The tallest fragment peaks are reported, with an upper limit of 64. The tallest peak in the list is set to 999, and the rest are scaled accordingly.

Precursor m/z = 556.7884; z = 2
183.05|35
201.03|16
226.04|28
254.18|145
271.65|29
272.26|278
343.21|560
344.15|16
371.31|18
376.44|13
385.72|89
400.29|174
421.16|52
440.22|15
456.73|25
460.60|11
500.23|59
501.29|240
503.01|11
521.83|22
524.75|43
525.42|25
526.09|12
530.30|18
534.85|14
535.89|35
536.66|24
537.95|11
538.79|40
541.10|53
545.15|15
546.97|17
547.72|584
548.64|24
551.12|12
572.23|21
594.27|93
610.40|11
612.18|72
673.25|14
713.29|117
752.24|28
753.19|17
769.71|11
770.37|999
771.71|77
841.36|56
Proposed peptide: [Acetyl]-ASAAPTATPQR (firm)
Modified residues: acetylation on the N-terminus | Calculated monoisotopic mass: 1111.5622 Da | Precursor mass error: +0.1 ppm | Explained intensity: 86% | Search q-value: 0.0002 | Source protein: GDP-L-fucose synthase (PAPYR_10347, A0ABQ8U7X3) | Taxon: Paratrimastix pyriformis | Observed mass: 1111.562 Da | Stretches of unproven order: P5-T6, P9-R11
Assignments:
400.29 → y(3)
501.29 → y(4)
572.23 → y(5)
770.37 → y(7)
385.72 → y(7)++
841.36 → y(8)
421.16 → y(8)++
456.73 → y(9)++
500.23 → y(10)++
272.26 → b(3)
343.21 → b(4)
541.10 → b(6)
612.18 → b(7)
713.29 → b(8)
752.24 → y(7)-H2O
183.05 → b(2)-H2O
254.18 → b(3)-H2O
594.27 → b(7)-H2O
547.72 → p-H2O++
753.19 → y(7)-H2O 13C

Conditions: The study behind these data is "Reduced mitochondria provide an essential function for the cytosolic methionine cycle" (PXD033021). Organism: Paratrimastix pyriformis. Sample details: material: cells; tmt channels: differential centrifugation subcellular fractions (LOPIT). The peptides come from proteins digested with trypsin. Note that the data were acquired on Orbitrap Fusion with CID fragmentation. Fragment m/z values are accurate only to about 0.5.